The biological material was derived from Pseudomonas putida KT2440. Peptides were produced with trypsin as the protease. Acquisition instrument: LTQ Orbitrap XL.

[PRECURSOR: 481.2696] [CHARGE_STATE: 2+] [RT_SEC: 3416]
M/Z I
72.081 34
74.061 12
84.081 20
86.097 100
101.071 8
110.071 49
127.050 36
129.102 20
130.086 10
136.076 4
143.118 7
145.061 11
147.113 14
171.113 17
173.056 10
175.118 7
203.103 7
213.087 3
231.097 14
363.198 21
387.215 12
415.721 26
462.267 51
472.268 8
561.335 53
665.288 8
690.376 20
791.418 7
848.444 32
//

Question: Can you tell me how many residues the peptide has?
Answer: 9 residues long.

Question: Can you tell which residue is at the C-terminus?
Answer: R (arginine).

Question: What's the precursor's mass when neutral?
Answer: 960.525 Da, calculated as (m/z − 1.00728) × 2.

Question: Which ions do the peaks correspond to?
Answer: 175.118 [y1 +R], 363.198 [y3 +TS], 462.267 [y4 +V], 561.335 [y5 +V], 690.376 [y6 +E], 791.418 [y7 +T], 848.444 [y8 +G], 171.113 [b2 +LG], 415.721 [y8-H2O²⁺], 143.118 [a2], 472.268 [precursor-H2O²⁺], 203.103 [int(TE-CO)], 213.087 [int(TE-H2O)], 231.097 [int(TE)], 72.081 [immonium V], 74.061 [immonium T], 86.097 [immonium L/I]

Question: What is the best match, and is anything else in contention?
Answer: LGTEVVTSR
How sure: 0.99
Close rivals: none close

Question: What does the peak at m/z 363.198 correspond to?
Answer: m/z 363.198 is identified as y3, representing the last 3 residues (TSR), charge 1+.